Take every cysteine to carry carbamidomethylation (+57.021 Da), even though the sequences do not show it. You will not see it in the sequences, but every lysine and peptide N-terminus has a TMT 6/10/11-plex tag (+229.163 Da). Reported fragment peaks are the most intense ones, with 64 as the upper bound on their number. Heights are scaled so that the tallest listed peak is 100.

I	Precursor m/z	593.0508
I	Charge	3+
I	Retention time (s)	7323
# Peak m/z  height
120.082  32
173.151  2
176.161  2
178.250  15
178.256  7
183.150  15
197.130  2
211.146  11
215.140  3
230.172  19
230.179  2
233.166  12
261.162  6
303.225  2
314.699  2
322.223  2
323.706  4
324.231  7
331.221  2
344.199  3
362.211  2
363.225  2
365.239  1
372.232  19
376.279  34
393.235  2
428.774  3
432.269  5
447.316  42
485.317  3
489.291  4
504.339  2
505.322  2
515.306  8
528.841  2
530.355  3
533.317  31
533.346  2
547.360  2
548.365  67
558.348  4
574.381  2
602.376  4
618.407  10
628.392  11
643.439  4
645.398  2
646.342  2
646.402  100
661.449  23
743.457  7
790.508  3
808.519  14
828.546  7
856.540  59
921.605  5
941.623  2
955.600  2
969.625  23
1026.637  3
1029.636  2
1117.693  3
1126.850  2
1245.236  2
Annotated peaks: 120.082 is immonium F | 183.150 is int. IP-CO | 197.130 is int. TI-H2O | 211.146 is int. IP | 215.140 is int. TI | 230.172 is whole tag | 233.166 is int. LF-CO | 261.162 is int. LF | 303.225 is a1 | 322.223 is y4-H2O++ | 324.231 is int. IPI | 331.221 is b1 | 344.199 is int. FLT-H2O | 362.211 is int. FLT | 376.279 is y1 | 432.269 is b2 | 447.316 is y2 | 505.322 is a3 | 515.306 is b3-H2O | 530.355 is y3-H2O | 533.317 is b3 | 548.365 is y3 | 618.407 is a4 | 628.392 is b4-H2O | 643.439 is y4-H2O | 646.402 is b4 | 661.449 is y4 | 743.457 is b5 | 790.508 is y5-H2O | 808.519 is y5 | 828.546 is a6 | 856.540 is b6 | 921.605 is y6 | 969.625 is b7
Possible peptides:
- TTTIPILFLTAK: 99%
Modifications: only the fixed ones
Molecular formula: C79[13C]8H147N15[15N]2O21
Precursor mass error: +7.8 ppm
Share of listed intensity explained: 85%
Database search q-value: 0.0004
Source protein: Stage 0 sporulation protein A homolog (Dhaf_0041, B8FY05)
Precursor neutral mass: 1776.131 Da

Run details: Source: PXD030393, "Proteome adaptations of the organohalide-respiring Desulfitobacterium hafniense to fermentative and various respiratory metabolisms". The material is from Desulfitobacterium hafniense DCB-2. Conditions of this sample: strain: DCB-2; material: cells; extract: OFF-Gel peptide fraction; fraction: 12. The proteins underwent trypsin digestion. Fragmentation by HCD; spectra measured on Orbitrap Fusion Lumos.